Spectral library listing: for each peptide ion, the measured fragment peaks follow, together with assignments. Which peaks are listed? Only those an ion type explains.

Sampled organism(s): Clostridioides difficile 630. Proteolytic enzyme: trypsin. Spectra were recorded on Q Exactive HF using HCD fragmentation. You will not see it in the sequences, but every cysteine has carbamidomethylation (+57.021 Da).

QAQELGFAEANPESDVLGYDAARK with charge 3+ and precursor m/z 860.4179
    101.071;278 = a1
    120.081;474 = Imm-F
    129.102;92 = y1-H2O
    136.076;104 = Imm-Y
    172.108;251 = a2
    182.092;126 = b2-H2O
    183.076;113 = b2-NH3
    199.109;103 = int. PE-CO
    200.103;347 = b2
    201.087;298 = int. AE
    227.102;370 = int. PE
    240.098;94 = int. QE-H2O
    258.107;491 = int. QE
    276.134;96 = int. GFA
    311.135;853 = b3-NH3
    328.163;218 = b3
    371.193;118 = int. QEL
    429.163;393 = int. PESD
    440.178;593 = b4-NH3
    445.287;400 = y4
    528.229;91 = int. PESDV
    560.320;176 = y5
    610.289;113 = b6-NH3
    710.858;427 = y13^2
    723.373;90 = y6
    780.399;956 = y7
    827.403;99 = b8-H2O
    893.485;747 = y8
    903.449;185 = y17^2
    992.544;325 = y9
    1005.485;440 = y19^2
    1062.016;107 = y20^2
    1107.572;273 = y10
    1141.528;341 = b11-H2O
    1194.628;483 = y11
    1323.646;93 = y12
    1420.712;999 = y13
    1534.747;214 = y14
Confidence: 99%

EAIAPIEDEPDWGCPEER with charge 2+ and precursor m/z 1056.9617
    173.092;60 = a2
    175.119;250 = y1
    183.076;77 = b2-H2O
    183.150;408 = int. PI-CO
    201.087;486 = b2
    211.144;173 = int. PI
    296.161;221 = b3-H2O
    304.162;136 = y2
    314.171;446 = b3
    340.187;203 = int. PIE
    367.195;41 = b4-H2O
    385.207;58 = b4
    455.217;251 = int. PIED
    530.261;298 = y4
    584.259;146 = int. PIEDE
    690.287;50 = y5
    747.313;317 = y6
    855.847;43 = y14-H2O^2
    864.866;210 = y14^2
    900.394;70 = y15^2
    933.388;505 = y7
    1145.470;999 = y9
    1256.517;52 = y10-H2O
    1274.516;243 = y10
    1389.535;248 = y11
    1518.570;249 = y12
    1631.674;65 = y13
    1728.729;414 = y14
Confidence: 99%

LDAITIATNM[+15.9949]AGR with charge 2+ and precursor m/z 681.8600
    175.120;196 = y1
    201.124;329 = a2
    229.119;641 = b2
    300.156;999 = b3
    303.176;45 = y3
    385.244;84 = a4
    413.238;55 = b4
    496.277;227 = b5-H2O
    514.287;74 = b5
    564.258;79 = y5
    601.307;204 = y6-CH4SO
    665.302;319 = y6
    672.345;480 = y7-CH4SO
    736.345;713 = y7
    785.426;281 = y8-CH4SO
    849.425;410 = y8
    886.475;734 = y9-CH4SO
    932.452;57 = y9-H2O
    950.472;834 = y9
Confidence: 90%